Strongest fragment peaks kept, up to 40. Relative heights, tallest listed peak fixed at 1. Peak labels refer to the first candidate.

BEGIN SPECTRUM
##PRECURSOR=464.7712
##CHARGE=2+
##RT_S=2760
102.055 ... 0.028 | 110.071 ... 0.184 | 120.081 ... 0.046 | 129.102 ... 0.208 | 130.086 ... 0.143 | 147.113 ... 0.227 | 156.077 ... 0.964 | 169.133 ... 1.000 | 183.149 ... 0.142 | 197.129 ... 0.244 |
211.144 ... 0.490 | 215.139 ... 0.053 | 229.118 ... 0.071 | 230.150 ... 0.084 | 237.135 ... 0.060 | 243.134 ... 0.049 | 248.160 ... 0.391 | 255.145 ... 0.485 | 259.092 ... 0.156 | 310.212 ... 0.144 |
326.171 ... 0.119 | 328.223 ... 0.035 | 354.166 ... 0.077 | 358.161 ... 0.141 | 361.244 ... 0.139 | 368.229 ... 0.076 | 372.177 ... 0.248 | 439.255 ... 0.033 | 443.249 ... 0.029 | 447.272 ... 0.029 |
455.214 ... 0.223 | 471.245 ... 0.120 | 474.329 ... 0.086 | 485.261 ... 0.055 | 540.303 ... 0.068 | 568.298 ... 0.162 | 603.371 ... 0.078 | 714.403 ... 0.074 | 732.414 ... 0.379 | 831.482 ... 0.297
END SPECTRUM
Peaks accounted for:
imm(E) 102.06
y1-H2O 129.10
y1-NH3 130.09
y1 147.11
a2 197.13
y2-H2O 230.15
y2 248.16
TLI-H2O internal 310.21
a3 326.17
TLI internal 328.22
b3 354.17
y3 361.24
b4 455.21
y4 474.33
a5 540.30
b5 568.30
Candidate sequences:
1. (-17.03)-QIETLITK, 99%
Modified residues: cyclisation to pyroglutamate on the N-terminus; Formula: C42H73N9O14; Calculated monoisotopic mass: 927.5277 Da; Precursor mass error: +0.2 ppm; Share of listed intensity explained: 31%; Order not shown by the fragments: Q1-E3

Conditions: Proteins were proteolysed with trypsin. Peptides were fragmented with HCD.